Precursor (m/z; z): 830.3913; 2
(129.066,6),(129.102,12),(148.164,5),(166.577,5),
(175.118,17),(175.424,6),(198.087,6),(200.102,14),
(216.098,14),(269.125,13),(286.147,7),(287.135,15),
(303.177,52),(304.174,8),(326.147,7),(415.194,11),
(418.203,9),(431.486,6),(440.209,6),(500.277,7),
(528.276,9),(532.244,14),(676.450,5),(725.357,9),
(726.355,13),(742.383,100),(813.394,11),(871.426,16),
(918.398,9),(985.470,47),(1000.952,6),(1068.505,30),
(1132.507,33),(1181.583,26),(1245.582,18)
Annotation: b2 129.07, y1 175.12, int. SQ-H2O 198.09, b3 200.10, int. SQ 216.10, b4-H2O 269.13, y2-NH3 286.15, b4 287.14, y2 303.18, b5 415.19, y3 418.20, b6 528.28, y4 532.24, y6-NH3 725.36, y6 742.38, y7 871.43, b9 918.40, y8 985.47, y9-CH4SO 1068.51, y9 1132.51, y10-CH4SO 1181.58, y10 1245.58
Top hit: AGASQLM[Oxidation]NEPLNDQR [very strong]
Explained intensity: 83% | Backbone bonds with an ion: 12 of 14 | Neutral mass: 1658.768 Da | Order taken from the database: A1-G2, P10-L11

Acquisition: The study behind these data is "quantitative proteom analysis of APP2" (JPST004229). The specimen is from Arabidopsis thaliana. The protein sample was treated with trypsin for digestion. Instrument: Orbitrap Exploris 480; fragmentation: HCD.